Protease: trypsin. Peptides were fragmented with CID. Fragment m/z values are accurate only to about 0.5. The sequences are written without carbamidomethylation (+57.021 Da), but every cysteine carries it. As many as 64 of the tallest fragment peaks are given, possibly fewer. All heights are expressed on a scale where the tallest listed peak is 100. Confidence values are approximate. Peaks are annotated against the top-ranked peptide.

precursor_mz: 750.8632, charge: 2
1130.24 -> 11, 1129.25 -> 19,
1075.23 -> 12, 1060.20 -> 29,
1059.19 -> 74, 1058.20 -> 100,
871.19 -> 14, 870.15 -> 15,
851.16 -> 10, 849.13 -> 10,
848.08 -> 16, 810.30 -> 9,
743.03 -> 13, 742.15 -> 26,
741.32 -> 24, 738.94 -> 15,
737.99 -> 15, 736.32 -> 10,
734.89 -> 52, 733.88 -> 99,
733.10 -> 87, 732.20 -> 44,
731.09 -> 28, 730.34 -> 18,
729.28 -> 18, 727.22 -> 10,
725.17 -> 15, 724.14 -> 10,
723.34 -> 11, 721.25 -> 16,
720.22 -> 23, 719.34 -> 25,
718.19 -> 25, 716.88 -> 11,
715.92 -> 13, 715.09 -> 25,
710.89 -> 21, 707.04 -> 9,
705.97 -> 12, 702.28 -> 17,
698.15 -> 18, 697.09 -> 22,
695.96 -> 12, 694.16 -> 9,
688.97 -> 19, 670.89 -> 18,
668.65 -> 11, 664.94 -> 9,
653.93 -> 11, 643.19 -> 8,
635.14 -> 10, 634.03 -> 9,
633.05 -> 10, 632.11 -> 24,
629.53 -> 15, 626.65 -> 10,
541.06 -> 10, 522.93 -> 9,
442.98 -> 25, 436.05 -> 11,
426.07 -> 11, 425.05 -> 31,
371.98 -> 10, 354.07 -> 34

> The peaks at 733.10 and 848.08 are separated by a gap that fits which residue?
For a gap of 114.98, the match is aspartate (D), with residue mass 115.03.

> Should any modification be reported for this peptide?
Negative.

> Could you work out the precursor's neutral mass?
Mass (neutral) 1499.712 Da, computed as (m/z − 1.00728) × 2.

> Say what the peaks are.
y4 (436.05), y6 (632.11), y7 (733.10), y8 (848.08), y10 (1058.20), y11 (1129.25), b3 (371.98), b4 (442.98), y7-H2O (715.09), b5-NH3 (522.93), b6-H2O (635.14), b8-H2O (851.16), y8++ or b4-H2O (425.05), y6 isotope (633.05), y7-H2O isotope (715.92), y8 isotope (849.13), y10 isotope (1059.19), y11 isotope (1130.24)

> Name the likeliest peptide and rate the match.
ENQAPIDTPVSSDK [98%]